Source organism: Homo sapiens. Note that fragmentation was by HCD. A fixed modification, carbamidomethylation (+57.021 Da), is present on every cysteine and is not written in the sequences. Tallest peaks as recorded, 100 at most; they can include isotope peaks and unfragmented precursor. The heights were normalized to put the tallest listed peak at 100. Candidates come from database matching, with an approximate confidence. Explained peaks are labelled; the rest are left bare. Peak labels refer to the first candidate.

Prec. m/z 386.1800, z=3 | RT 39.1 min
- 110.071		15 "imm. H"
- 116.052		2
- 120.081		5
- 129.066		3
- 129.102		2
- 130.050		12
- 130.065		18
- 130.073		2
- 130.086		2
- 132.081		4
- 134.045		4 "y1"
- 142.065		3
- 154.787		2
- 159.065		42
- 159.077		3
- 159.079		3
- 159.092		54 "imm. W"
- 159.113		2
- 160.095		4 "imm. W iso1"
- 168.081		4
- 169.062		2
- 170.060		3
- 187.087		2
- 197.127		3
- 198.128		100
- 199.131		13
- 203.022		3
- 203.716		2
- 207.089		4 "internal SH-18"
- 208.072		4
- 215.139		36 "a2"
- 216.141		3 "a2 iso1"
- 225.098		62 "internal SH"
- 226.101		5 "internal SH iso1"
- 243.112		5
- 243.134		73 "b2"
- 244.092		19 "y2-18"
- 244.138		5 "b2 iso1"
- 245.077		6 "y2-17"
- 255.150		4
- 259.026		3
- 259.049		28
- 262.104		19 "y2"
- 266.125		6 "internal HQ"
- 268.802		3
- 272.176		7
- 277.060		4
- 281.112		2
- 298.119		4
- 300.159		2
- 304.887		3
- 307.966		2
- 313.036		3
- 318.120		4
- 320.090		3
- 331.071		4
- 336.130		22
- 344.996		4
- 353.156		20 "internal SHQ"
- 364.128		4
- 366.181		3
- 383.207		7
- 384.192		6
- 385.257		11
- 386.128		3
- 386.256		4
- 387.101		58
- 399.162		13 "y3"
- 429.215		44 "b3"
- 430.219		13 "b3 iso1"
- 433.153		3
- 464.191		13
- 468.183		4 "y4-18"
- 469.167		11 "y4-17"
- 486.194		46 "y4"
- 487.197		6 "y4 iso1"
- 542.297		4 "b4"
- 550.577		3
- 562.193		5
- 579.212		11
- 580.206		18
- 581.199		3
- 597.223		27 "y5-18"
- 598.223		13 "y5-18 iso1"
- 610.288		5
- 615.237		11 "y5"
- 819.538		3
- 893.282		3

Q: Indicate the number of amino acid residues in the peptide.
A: Length: 9 residues.

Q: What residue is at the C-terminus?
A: D (aspartate).

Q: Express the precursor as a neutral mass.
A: 1155.518 Da; that is (m/z − 1.00728) times 3.

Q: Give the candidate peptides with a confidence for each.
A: IEWLESHQD - near certain

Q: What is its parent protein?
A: Endoplasmic reticulum chaperone BiP (HSPA5, P11021), residues 602 to 610.